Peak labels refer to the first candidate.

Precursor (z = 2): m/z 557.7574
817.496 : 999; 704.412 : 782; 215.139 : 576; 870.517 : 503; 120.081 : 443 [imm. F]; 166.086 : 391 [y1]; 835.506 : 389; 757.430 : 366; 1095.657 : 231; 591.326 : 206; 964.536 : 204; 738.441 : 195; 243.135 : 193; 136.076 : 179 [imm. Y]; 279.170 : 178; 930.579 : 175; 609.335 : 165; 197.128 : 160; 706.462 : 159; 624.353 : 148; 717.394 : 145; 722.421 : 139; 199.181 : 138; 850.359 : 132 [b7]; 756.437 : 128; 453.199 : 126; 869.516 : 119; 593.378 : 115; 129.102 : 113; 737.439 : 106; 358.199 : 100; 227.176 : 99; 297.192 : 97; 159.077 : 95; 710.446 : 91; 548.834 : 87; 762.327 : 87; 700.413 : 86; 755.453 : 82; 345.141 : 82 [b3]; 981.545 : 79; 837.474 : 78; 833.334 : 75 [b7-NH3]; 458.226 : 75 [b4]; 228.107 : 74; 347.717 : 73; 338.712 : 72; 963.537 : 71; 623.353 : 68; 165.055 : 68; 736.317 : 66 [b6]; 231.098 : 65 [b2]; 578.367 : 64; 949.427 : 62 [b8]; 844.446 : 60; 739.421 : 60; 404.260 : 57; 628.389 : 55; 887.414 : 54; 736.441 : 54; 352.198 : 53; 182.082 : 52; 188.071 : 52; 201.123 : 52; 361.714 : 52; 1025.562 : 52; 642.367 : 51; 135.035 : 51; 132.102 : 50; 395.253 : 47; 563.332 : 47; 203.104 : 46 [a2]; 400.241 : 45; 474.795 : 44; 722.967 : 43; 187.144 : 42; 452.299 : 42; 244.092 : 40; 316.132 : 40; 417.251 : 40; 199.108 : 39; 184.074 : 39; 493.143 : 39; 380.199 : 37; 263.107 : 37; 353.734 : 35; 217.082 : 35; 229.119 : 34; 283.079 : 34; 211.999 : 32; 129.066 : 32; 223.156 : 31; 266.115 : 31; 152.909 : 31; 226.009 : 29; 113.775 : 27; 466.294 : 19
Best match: TENIYDNVF (0.90)
Molecular formula: C50H71N11O18 | Mass error: +2.1 ppm | Protein match: DNA polymerase alpha catalytic subunit (POLA1, P09884) | Residues: 1288-1296 | Precursor neutral mass: 1113.500 Da | Stretches of unproven order: T1-E2, Y5-D6

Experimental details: The sample derives from Homo sapiens. Conditions of this sample: material: primary tumor tissue (large intestine); clinical group: colorectal adenocarcinoma; extract: HLA class I peptides (W6/32 immunoprecipitation). The spectra come from peptides that were not subjected to protease digestion. Instrument | Orbitrap Ascend.